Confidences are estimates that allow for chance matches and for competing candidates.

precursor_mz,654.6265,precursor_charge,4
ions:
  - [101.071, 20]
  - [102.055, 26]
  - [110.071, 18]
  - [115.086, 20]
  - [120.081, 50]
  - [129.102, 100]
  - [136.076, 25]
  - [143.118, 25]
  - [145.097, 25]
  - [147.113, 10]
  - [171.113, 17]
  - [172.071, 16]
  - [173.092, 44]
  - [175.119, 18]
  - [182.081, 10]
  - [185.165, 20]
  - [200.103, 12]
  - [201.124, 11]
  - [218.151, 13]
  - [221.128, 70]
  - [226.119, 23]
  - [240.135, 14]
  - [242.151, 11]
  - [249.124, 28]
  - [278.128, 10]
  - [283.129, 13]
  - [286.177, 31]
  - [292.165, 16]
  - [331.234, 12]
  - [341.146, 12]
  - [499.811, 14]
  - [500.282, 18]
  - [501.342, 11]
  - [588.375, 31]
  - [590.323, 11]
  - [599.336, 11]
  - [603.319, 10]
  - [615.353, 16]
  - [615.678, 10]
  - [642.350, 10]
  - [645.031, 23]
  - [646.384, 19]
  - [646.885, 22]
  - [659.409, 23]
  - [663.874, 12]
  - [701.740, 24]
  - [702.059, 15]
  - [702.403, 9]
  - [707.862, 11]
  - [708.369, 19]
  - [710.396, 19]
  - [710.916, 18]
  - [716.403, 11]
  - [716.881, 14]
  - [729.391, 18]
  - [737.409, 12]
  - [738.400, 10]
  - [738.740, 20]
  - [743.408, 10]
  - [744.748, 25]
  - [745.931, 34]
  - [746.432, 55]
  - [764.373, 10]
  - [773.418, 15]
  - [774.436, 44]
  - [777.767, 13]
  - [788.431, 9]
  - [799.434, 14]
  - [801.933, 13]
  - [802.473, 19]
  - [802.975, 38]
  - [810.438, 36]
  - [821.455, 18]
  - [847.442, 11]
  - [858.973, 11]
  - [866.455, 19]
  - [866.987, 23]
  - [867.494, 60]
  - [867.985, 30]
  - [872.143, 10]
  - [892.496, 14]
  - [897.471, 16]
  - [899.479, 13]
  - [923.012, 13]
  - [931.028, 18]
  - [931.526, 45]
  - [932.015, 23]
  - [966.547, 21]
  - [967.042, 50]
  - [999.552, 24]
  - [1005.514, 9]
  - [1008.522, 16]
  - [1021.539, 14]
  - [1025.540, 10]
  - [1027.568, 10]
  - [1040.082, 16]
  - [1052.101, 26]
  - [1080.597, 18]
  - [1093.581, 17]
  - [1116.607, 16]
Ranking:
1. TAIVEGLAQEIAQGHVPELLRSKR | 90%
PTMs: none
Monoisotopic mass: 2614.4555 Da
Error: +8.2 ppm
Explained intensity: 21%
Backbone bonds with an ion: 10 of 23
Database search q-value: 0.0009
Protein: ATPase AAA-2 domain protein (Amuc_0059, B2ULB6)
Organism: Akkermansia muciniphila
Precursor neutral mass: 2614.477 Da
Order not shown by the fragments: T1-A2, V4-L7, A12-Q13, G14-V16, P17-K23
What each peak is: [(746.432, "y13^2+ isotope"), (173.092, "b2"), (745.931, "y13^2+"), (286.177, "b3"), (102.055, "immonium E"), (145.097, "a2"), (866.987, "y15^2+"), (646.885, "y11^2+ isotope"), (966.547, "y17^2+"), (101.071, "immonium Q"), (802.473, "y14^2+"), (646.384, "y11^2+"), (866.455, "b9-17"), (110.071, "immonium H"), (175.119, "y1"), (931.028, "y16^2+"), (499.811, "y8^2+")]

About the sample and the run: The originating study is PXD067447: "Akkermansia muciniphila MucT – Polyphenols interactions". Material from Akkermansia muciniphila ATCC BAA-835 was analysed. The sample: strain: MucT (ATCC BAA-835); material: cells; medium: basal medium; treatment: vehicle control; time: 21 h. For digestion, trypsin was used. Data were collected with HCD fragmentation on Orbitrap Exploris 480.